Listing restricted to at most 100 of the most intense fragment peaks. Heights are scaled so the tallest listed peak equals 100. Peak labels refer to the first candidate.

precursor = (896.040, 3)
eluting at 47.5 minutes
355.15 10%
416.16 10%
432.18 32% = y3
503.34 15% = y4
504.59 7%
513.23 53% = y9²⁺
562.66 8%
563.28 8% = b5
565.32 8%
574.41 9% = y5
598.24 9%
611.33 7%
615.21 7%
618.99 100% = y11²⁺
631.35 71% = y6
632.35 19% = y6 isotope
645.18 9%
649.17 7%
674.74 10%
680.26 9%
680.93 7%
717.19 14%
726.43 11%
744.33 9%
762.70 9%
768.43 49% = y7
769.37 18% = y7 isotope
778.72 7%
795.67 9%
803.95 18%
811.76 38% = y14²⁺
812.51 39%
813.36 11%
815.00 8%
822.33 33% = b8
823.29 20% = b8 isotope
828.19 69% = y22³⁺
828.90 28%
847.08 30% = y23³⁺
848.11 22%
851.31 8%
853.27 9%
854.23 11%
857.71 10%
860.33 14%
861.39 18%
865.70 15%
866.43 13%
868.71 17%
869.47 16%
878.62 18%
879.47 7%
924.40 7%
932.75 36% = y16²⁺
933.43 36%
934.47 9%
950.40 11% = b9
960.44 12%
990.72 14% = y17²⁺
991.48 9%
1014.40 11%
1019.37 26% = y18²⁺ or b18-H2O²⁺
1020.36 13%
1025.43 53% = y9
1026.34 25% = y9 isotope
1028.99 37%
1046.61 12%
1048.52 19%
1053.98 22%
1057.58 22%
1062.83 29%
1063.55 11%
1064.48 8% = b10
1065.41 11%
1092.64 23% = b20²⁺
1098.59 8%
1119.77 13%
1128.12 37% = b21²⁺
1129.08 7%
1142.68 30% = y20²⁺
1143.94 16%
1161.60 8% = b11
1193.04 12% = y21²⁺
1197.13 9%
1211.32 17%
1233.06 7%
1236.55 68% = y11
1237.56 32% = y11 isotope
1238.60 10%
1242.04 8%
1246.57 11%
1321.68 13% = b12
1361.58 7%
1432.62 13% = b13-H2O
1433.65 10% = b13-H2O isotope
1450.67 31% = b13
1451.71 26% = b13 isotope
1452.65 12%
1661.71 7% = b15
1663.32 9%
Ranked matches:
  FGPTC(+57.02)SGDKNPC(+57.02)EPNPC(+57.02)HGAAPC(+57.02)R: confident, 99%
PTMs: carbamidomethylation on C5, carbamidomethylation on C12, carbamidomethylation on C17 and carbamidomethylation on C23
Formula: C108H164N36O37S4
Observed mass: 2685.098 Da
Order not fixed by the main ion series: S6-G7, P14-N15, P16-C17, P22-R24

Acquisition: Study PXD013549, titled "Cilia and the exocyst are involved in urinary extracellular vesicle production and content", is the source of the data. Origin (species): Canis lupus familiaris. Experimental condition: strain: MDCK; material: extracellular vesicles from conditioned medium; medium: MEM with 5% exosome-depleted FBS; extract: ultracentrifugation pellet, tryptic digest. Protease used: trypsin. Spectra from LTQ Orbitrap Elite. MS2 resolution: low (0.5 m/z tolerance).